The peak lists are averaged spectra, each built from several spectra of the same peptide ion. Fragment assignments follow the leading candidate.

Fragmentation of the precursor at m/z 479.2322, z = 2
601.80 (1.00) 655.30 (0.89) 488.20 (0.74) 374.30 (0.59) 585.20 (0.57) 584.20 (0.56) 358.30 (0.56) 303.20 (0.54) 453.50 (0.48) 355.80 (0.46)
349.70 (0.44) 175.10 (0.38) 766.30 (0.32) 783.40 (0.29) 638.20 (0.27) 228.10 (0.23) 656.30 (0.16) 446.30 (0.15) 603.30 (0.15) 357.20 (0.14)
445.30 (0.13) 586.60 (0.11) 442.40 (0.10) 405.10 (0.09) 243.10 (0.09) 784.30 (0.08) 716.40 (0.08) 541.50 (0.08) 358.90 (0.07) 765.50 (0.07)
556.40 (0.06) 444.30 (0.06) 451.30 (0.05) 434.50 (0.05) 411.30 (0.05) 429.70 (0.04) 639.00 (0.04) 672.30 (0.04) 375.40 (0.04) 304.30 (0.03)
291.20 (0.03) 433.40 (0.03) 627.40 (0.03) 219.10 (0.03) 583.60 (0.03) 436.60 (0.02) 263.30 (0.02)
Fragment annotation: 175.10 [y1 +R] | 303.20 [y2 +Q] | 374.30 [y3 +A] | 488.20 [y4 +N] | 358.30 [y6++ +LN] | 243.10 [b2 +Q[Gln->pyro-Glu]M] | 584.20 [b5 +LNN] | 655.30 [b6 +A] | 783.40 [b7 +Q] | 357.20 [y3-NH3] | 638.20 [b6-NH3] | 766.30 [b7-NH3] | 627.40 [a6] | 375.40 [y3 isotope] | 656.30 [b6 isotope] | 784.30 [b7 isotope]
What it could be: {"Q[Gln->pyro-Glu]MLNNAQR": "99%"}
Modifications: cyclisation to pyroglutamate on Q1; Chemical formula: C38H64N14O13S; Calculated mass: 956.4498 Da; Protein: D-tagatose-1,6-bisphosphate aldolase subunit GatY (gatY, P0C8J6); Location: 8-15; Species: Escherichia coli; Residues the ladder does not order: Q1-M2, L3-N4

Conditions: Species of origin: Escherichia coli. Fragmentation | CID. Low-resolution MS/MS; allow 0.5 m/z on fragment masses.